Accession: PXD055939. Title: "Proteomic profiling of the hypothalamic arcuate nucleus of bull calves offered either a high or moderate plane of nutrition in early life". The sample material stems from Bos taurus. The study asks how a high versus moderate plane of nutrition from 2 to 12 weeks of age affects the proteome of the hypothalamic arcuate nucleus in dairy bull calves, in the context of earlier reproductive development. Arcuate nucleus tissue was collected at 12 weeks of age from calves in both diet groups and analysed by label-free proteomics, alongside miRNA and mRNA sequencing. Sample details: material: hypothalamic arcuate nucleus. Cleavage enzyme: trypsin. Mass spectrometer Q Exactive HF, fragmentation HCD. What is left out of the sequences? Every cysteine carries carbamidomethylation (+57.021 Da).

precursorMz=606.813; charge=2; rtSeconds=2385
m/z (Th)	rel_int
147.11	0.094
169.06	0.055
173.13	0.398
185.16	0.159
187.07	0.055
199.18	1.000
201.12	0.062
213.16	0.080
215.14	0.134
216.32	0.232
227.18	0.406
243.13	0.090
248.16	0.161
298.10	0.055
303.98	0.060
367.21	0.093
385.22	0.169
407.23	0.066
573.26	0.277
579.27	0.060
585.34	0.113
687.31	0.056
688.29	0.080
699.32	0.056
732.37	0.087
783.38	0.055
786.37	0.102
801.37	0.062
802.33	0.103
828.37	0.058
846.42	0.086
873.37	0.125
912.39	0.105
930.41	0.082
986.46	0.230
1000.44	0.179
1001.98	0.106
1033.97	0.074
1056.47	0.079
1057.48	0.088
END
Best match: IILANDPDADR
Posterior probability: 99%
Other possibilities: none
Mods: none
Backbone bonds with an ion: 5 of 10
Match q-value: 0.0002
Protein match: PGM2 protein (PGM2, A6QQ11)
Species: Bos taurus
Residues whose order the peaks leave open: P7-R11
Fragment ions: a2 (199.18) | b2 (227.18) | y5 (573.26) | y6 (688.29) | y7 (802.33) | y8 (873.37) | y9 (986.46)
Probable co-eluting peptide: LLEGEESRLESGM[Oxidation]QNM[Oxidation]SIHTK/4 at m/z 606.04, with y1 (147.11) | y2 (248.16) | y3 (385.22) | y5 (585.34) | y6 (732.37) | y7 (846.42)